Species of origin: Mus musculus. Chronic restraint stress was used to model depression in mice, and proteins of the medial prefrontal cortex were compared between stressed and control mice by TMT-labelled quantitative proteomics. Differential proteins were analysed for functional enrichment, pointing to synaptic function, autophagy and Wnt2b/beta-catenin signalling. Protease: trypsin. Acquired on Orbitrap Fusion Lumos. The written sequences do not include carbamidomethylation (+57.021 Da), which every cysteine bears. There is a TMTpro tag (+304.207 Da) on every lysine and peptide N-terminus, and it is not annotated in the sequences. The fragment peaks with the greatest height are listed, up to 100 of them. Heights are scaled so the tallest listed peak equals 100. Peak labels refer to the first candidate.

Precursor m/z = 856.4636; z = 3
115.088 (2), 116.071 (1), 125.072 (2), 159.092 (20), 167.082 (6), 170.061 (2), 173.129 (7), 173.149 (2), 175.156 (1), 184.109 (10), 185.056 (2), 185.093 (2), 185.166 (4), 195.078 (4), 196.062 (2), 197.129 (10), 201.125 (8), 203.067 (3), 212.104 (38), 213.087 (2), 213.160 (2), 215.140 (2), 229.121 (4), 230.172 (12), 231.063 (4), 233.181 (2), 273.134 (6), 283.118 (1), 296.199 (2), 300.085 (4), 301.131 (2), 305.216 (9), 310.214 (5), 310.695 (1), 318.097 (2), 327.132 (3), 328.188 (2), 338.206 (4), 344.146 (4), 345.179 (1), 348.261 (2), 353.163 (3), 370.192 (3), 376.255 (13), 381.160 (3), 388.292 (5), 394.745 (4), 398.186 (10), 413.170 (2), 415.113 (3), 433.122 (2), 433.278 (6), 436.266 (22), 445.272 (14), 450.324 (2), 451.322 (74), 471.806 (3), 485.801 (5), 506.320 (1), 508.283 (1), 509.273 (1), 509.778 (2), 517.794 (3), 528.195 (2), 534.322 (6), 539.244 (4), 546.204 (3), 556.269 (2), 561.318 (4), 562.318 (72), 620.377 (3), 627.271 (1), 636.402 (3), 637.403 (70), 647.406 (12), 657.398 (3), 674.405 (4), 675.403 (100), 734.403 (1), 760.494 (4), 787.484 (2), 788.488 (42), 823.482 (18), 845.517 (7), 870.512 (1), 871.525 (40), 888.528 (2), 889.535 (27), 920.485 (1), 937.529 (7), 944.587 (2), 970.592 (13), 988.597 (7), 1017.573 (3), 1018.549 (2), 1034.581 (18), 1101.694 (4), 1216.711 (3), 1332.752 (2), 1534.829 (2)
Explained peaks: y1 451.322; y2 637.403; y3 823.482; y4 937.529; y5 1034.581; y5^2+ 517.794; b1 376.255; b2 433.278; b3 562.318; b4 675.403; b5 788.488; b6 889.535; b7 988.597; b8 1101.694; b9 1216.711; y2-NH3 620.377; y2-NH3^2+ 310.695; b4-H2O 657.398; b6-H2O 871.525; b7-H2O 970.592; a1 348.261; a3 534.322; a4 647.406; a5 760.494; int TV-CO 173.129; int PN-CO 184.109; int DS-H2O 185.056; int DP-CO 185.093; int VL-CO 185.166; int IT-H2O 197.129; int TV 201.125; int DS 203.067; int PN 212.104; int DP 213.087; int VL 213.160; int IT 215.140; int LD 229.121; int DD 231.063; int NW-CO 273.134; int DDS-H2O 300.085; int NW 301.131; int DDS 318.097; int DPN 327.132; int VLD 328.188; int LDD 344.146; int PNW 398.186; int DDSD 433.122; imm(W) 159.092; tag ion 305.216
Peptide: AGEIITVLDDSDPNWWK
Estimated probability: 0.99
Molecular formula: C105[13C]14H181N23[15N]4O35
Monoisotopic mass: 2566.3564 Da
Mass error: +4.9 ppm
Intensity explained: 80%
Bonds covered: 14 of 16
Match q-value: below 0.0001
From protein: Signal transducing adapter molecule 1 (Stam, P70297)
Order not fixed by the main ion series: D10-D12